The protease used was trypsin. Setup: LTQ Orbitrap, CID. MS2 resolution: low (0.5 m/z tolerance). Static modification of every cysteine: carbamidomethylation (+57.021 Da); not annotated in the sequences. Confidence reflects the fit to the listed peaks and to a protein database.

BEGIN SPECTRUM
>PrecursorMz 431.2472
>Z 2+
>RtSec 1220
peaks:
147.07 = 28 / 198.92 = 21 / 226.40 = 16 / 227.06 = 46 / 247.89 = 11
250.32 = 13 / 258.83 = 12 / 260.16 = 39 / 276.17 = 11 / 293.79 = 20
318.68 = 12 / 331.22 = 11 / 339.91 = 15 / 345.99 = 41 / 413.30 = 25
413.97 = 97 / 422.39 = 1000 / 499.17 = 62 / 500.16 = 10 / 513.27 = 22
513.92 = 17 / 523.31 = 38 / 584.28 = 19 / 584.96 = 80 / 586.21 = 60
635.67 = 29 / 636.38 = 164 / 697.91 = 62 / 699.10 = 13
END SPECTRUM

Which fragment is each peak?
147.07 y1, 260.16 y2, 499.17 y5, 586.21 y6, 293.79 y6 2+, 345.99 b3-NH3, 513.27 b5-H2O, 422.39 parent-H2O 2+, 500.16 y5 iso1

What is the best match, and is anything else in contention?
QFSPAAIK 99%

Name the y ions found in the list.
y1, y2, y5 and y6.

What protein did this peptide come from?
Aspartate-semialdehyde dehydrogenase (asd, A0A2T5IRF1), residues 81 to 88.

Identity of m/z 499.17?
The peak at m/z 499.17 is y5: the last 5 residues (PAAIK), charge 1+.